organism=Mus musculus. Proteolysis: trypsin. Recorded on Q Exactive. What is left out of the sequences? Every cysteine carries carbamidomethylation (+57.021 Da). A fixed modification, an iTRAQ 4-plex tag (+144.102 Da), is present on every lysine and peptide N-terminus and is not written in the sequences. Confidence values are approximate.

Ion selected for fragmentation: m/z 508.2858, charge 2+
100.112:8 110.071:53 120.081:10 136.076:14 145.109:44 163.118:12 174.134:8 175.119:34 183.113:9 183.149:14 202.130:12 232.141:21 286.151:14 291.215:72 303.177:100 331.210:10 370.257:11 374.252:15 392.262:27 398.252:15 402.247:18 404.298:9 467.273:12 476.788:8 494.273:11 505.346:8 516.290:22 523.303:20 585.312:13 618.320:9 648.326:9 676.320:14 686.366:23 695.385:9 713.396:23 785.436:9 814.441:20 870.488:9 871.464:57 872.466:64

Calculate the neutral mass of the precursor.
M = (m/z − 1.00728) × 2 = 1014.557 Da.

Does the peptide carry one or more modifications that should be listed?
Negative.

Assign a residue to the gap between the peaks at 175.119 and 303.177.
gap=128.058; residue=glutamine (Q); residue mass=128.059

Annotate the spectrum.
y1 +R at 175.119, y2 +Q at 303.177, y5 +SLD at 618.320, y7 +PV at 814.441, b1 +G at 202.130, b3 +PV at 398.252, b6 +SLD at 713.396, y2-NH3 at 286.151, b4-H2O at 467.273, b6-H2O at 695.385, a1 at 174.134, a3 at 370.257, whole tag at 145.109

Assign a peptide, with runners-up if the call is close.
GPVSLDQR
Conf.: 0.95
Close rivals: none found

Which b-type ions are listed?
b1, b3 and b6.

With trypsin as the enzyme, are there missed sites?
It has none.

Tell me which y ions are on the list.
y1, y2, y5 and y7.